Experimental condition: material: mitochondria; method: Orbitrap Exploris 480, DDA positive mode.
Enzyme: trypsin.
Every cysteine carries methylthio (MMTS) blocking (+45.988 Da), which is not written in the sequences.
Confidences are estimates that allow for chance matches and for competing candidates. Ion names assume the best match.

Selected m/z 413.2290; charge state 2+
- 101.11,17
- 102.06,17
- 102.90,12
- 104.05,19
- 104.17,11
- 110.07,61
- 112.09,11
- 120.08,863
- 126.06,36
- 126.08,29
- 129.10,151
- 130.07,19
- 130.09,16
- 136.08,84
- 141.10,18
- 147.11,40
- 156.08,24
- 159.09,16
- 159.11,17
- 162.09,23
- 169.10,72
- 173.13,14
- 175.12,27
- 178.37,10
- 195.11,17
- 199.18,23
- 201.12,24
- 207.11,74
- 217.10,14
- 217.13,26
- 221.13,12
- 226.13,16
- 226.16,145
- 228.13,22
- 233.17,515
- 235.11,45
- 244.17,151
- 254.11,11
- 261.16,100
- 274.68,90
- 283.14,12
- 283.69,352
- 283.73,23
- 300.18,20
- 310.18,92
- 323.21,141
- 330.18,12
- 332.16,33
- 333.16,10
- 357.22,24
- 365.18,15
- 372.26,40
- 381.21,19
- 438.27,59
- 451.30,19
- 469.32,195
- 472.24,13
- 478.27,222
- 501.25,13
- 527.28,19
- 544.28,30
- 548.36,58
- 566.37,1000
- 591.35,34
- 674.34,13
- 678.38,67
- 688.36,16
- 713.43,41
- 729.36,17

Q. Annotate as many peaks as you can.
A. 147.11 -> y1 +K, 310.18 -> y2 +Y, 381.21 -> y3 +A, 478.27 -> y4 +P, 591.35 -> y5 +I, 678.38 -> y6 +S, 235.11 -> b2 +FS, 129.10 -> y1-H2O, 130.09 -> y1-NH3, 217.10 -> b2-H2O, 330.18 -> b3-H2O, 207.11 -> a2, 332.16 -> PAY internal, 101.11 -> imm(K), 120.08 -> imm(F), 136.08 -> imm(Y)

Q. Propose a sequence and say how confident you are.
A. FSIPAYK (confident, 99%)

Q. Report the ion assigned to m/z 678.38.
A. Ion y6 is the peak at m/z 678.38: the last 6 residues (SIPAYK), charge 1+.

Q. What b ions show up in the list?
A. b2.

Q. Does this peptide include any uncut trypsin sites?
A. No site was missed.